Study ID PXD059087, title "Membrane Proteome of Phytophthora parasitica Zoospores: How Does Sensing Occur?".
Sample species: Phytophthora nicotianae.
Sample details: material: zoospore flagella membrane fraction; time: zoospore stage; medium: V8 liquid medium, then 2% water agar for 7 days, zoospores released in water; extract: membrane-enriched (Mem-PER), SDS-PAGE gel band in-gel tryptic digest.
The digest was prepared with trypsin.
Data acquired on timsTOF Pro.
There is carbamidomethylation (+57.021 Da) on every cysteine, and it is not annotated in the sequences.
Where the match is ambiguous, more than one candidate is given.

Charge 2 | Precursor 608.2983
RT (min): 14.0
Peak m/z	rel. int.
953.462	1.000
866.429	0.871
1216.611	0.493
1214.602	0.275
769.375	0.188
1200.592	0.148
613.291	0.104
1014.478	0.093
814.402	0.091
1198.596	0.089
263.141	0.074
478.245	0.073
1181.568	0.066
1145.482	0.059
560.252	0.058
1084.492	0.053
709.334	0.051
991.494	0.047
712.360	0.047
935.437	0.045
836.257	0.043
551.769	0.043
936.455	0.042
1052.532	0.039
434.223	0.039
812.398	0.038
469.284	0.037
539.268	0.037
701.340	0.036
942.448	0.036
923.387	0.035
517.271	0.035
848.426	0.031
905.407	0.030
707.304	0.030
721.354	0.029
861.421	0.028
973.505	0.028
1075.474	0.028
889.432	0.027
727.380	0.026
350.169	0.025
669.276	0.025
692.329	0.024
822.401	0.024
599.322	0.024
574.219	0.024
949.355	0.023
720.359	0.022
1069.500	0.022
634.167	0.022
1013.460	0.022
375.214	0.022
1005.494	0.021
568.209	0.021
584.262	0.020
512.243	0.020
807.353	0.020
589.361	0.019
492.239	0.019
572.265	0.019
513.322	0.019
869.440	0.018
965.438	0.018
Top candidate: YVSPGVTDYSK - confident, 99%
Modified residues: none
Error: +0.1 ppm
Matched intensity: 49%
Bond coverage: 8 of 10
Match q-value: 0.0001
Precursor neutral mass: 1214.582 Da
Residues the ladder does not order: D8-S10
Ion assignments: 512.243: y4, 613.291: y5, 712.360: y6, 769.375: y7, 866.429: y8, 953.462: y9, 1052.532: y10, 263.141: b2, 350.169: b3, 1069.500: b10, 848.426: y8-H2O, 935.437: y9-H2O, 936.455: y9-NH3